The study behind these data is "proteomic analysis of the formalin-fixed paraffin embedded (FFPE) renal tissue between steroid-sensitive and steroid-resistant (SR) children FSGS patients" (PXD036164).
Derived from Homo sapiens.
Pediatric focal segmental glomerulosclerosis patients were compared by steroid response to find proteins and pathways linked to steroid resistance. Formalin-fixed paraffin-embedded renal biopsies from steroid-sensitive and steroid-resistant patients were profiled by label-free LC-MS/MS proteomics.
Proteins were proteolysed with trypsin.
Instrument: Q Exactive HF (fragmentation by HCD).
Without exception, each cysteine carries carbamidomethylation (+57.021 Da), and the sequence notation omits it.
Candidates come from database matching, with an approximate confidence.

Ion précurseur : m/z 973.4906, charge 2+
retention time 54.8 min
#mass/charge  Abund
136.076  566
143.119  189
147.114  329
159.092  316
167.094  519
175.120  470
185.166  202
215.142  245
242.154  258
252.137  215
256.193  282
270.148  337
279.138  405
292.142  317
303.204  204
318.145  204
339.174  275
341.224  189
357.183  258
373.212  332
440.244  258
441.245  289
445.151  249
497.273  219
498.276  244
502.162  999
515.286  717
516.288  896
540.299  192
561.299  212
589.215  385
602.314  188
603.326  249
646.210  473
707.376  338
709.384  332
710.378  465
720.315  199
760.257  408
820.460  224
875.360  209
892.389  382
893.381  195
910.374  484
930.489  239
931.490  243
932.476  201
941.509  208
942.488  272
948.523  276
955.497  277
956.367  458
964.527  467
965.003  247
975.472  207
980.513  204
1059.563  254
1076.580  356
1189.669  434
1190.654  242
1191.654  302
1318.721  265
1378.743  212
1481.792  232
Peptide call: FSTEYELQQLEQFK(+27.99)K
Reliability: very likely, 90%
Other candidates: none
Mods: formylation on K14; Share of listed intensity explained: 20%; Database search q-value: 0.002; Measured neutral mass: 1944.967 Da
Annotation:
136.076,imm. Y
1189.669,y9
1076.580,y8
707.376,y5
147.114,y1
948.523,y7
1318.721,y10
1059.563,y8-17
931.490,y7-17
1481.792,y11
820.460,y6
561.299,y4-17
318.145,b3-18
303.204,y2